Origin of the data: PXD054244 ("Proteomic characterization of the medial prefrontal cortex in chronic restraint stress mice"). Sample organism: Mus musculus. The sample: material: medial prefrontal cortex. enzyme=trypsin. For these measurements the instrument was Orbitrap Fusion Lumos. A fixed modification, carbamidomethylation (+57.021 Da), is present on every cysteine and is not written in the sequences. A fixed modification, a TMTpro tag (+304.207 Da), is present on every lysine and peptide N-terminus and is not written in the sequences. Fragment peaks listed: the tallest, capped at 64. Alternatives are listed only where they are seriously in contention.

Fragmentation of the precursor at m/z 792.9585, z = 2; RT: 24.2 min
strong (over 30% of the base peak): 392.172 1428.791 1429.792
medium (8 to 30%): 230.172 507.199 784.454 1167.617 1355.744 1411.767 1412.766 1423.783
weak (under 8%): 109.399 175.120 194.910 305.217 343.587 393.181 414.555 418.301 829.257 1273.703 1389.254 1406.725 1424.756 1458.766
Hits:
1) IKVEDCGR [95%]
Modified residues: only the fixed ones
Intensity explained: 29%
Bonds covered: 4 of 7
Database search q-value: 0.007
Protein's organism: Mus musculus
Residues the ladder does not order: K2-E4, C6-G7
Fragment ions:
175.12: y1
392.17: y3
507.20: y4
1167.62: y7
418.30: b1
784.45: precursor-NH3²⁺
305.22: cleaved tag